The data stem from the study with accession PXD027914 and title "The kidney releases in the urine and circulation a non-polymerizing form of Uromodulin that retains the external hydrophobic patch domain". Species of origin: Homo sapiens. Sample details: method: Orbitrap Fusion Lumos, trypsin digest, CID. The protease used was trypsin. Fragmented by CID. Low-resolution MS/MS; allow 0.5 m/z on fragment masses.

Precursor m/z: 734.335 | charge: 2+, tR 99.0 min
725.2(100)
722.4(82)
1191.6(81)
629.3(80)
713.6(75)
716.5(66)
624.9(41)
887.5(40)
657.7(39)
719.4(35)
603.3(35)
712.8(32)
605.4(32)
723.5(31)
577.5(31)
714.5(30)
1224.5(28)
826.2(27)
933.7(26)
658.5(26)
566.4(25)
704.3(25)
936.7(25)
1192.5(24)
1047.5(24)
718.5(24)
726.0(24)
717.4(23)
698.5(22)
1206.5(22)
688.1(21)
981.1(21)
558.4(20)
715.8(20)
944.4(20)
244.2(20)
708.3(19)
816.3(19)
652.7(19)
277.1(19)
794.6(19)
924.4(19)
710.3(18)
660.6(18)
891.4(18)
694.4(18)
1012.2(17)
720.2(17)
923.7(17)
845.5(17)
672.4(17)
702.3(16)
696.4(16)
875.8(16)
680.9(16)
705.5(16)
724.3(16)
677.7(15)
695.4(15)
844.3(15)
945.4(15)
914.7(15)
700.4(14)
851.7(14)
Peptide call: FEGSC(cam)YFFSVPK - 99%
Modifications: carbamidomethylation on C5; Monoisotopic mass: 1466.6540 Da; Share of listed intensity explained: 21%; Measured neutral mass: 1466.655 Da; Order not fixed by the main ion series: F1-E2, G3-S4, Y6-F7, F8-V10, P11-K12
Assignments:
y2 244.2
y7 887.5
y8 1047.5
y10 1191.6
b2 277.1
b7 891.4
b10 1224.5
b10-H2O 1206.5
p-H2O^2 725.2
y10+i 1192.5